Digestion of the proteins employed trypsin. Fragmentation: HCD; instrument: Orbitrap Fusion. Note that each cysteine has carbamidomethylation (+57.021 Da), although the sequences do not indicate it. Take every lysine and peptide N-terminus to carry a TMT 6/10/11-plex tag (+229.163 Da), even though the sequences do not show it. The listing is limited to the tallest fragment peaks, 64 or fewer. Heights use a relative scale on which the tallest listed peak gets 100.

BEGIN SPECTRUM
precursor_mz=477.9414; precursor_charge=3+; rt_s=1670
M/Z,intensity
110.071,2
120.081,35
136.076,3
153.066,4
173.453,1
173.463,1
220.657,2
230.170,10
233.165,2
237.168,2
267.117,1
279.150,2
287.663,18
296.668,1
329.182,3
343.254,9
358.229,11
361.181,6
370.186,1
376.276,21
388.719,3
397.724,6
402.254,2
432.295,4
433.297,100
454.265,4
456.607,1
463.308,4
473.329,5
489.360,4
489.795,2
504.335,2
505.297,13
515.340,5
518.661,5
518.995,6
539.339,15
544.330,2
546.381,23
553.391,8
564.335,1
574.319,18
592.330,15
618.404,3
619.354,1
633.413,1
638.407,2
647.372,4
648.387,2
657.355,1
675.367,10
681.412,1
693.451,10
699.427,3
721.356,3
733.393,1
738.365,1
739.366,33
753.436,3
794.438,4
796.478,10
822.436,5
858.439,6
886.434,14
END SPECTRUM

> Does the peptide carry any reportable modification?
Yes: oxidation on M4.

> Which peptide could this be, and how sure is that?
QFSM[Oxidation]FLGK - high

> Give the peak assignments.
120.081	immonium F
230.170	whole tag
358.229	b1
376.276	y1
433.297	y2
456.607	precursor-CH4SO^3
505.297	b2
546.381	y3
564.335	a3
574.319	b3-H2O
592.330	b3
675.367	b4-CH4SO
693.451	y4
721.356	b4-H2O
739.366	b4
822.436	b5-CH4SO
858.439	a5
886.434	b5

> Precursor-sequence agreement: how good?
By calculation the m/z is 477.9405, which means an error of +1.8 ppm.

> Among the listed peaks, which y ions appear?
y1, y2, y3 and y4.

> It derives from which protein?
Glutathione S-transferase Mu 3 (GSTM3, P21266), residues 141 to 148.

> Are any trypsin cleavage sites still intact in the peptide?
The peptide contains none.